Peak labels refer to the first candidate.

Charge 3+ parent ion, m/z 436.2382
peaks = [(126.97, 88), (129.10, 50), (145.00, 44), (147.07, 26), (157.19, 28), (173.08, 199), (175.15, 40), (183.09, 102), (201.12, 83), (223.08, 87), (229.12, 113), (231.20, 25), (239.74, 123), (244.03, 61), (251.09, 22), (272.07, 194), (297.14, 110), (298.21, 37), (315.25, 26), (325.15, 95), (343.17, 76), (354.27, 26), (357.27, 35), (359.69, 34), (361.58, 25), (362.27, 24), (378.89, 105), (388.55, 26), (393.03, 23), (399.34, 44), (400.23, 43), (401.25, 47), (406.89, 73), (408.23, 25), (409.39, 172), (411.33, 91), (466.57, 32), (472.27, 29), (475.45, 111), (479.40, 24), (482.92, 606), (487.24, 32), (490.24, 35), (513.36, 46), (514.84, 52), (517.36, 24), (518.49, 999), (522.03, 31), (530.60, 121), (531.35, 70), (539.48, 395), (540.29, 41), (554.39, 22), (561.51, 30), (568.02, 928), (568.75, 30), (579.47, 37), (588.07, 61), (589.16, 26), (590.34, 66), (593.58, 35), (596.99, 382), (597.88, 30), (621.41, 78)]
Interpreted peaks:
147.07	y1
173.08	b2
229.12	y2-NH3 or y4-H2O(2+)
272.07	b3
325.15	b4-H2O
343.17	b4
378.89	y10(3+)
409.39	y7(2+)
475.45	y4
482.92	y8(2+)
490.24	b5
518.49	y9(2+)
568.02	y10(2+)
590.34	y5
Possible identities:
* GDVAFVKDQTVK	almost certain
Mods: none; Molecular formula: C58H95N15O19; Calculated monoisotopic mass: 1305.6929 Da; Mass error: -0.1 ppm; Matched intensity: 55%; Residues the ladder does not order: G1-D2, V6-K7, Q9-V11

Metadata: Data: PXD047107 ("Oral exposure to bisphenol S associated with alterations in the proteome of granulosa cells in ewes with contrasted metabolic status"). The sample is from Ovis aries. The sample: strain: Ile-de-France; material: granulosa cells from preovulatory follicles; fraction: gel band 1. Digestion enzyme: trypsin. The peptides were measured on LTQ Orbitrap Velos. MS2 resolution: low (0.5 m/z tolerance).